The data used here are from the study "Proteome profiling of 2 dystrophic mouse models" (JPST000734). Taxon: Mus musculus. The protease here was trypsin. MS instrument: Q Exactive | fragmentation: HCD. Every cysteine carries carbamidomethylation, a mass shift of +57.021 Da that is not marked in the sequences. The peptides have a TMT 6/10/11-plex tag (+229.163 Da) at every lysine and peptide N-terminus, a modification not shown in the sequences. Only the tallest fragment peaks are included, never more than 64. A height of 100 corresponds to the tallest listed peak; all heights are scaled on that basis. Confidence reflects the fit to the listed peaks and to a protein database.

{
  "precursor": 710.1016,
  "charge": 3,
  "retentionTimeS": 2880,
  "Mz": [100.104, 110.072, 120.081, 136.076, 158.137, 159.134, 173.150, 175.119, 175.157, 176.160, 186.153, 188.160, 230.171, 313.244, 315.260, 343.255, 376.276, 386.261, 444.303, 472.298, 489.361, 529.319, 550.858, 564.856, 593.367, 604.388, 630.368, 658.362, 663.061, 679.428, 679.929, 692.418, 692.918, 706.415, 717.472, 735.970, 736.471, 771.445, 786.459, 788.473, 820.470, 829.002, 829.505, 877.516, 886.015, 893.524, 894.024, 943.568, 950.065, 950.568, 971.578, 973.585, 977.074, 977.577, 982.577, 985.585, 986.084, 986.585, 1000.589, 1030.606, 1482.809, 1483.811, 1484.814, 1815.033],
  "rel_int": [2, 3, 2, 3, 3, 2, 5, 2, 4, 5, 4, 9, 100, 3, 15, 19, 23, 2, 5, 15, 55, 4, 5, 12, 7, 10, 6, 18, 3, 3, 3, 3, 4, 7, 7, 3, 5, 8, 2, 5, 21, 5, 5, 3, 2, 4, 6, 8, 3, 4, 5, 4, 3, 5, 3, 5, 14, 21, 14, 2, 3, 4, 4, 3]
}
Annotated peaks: {"y1": 376.276, "y2": 489.361, "y3": 604.388, "y4": 717.472, "y6": 943.568, "y7": 1000.589, "y8++": 679.428, "y9++": 735.970, "y11++": 829.002, "y12++": 893.524, "b1": 343.255, "b2": 472.298, "b3": 529.319, "b4": 658.362, "b5": 771.445, "b6++": 564.856, "b7++": 593.367, "b9++": 706.415, "b11++": 820.470, "y7-H2O": 982.577, "a1": 315.260, "a2": 444.303, "a4": 630.368, "intact tag": 230.171, "y8++ iso1": 679.929, "y9++ iso1": 736.471, "y11++ iso1": 829.505, "y12++ iso1": 894.024}
Assignment: IEGELKGPELDLK
How sure: 0.99
Modifications: only the fixed ones
Theoretical neutral mass: 2127.2760 Da
Error: +3.3 ppm
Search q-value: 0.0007
Source protein: AHNAK nucleoprotein (Ahnak, E9Q616)
Residues: 2321-2333